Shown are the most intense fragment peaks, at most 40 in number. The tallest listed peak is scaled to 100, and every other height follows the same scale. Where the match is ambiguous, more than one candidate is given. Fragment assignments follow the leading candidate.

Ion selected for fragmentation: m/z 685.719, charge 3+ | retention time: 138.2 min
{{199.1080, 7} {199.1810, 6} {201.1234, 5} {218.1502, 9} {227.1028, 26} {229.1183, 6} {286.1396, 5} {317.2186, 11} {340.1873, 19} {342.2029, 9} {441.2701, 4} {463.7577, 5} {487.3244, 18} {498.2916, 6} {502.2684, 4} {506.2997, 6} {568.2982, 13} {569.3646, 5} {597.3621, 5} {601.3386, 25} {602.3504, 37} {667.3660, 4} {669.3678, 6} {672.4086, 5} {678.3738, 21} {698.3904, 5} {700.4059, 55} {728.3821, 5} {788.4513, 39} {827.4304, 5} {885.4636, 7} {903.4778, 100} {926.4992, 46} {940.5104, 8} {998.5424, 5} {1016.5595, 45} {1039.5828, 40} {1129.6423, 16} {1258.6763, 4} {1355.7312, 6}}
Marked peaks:
199.1080	internal-PE-CO
201.1234	y2-NH3
218.1502	y2
227.1028	internal-PE
229.1183	internal-ID
286.1396	internal-DGL
317.2186	y3
340.1873	internal-PEI
342.2029	y7-H2O^2
441.2701	internal-ELVV
463.7577	b8^2
487.3244	y5
502.2684	b4
568.2982	internal-PEIID
601.3386	b5
602.3504	y6
672.4086	a6
678.3738	y13^2
700.4059	b6
788.4513	y8
885.4636	y9-H2O
903.4778	y9
926.4992	b8
998.5424	y10-H2O
1016.5595	y10
1039.5828	b9
1129.6423	y11
1258.6763	y12
1355.7312	y13
ID: MKELVVPEIIDSVDGLVAK
Match probability: 99%
Modifications: none | Chemical formula: C92H159N21O29S | Explained intensity: 91% | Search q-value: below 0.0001 | Measured neutral mass: 2054.135 Da | Residues the ladder does not order: M1-L4, S12-V13, G15-L16, A18-K19

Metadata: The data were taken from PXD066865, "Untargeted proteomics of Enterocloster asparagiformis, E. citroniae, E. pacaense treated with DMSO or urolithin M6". The protein sample was treated with trypsin for digestion. Mass spectrometer used: Orbitrap Fusion.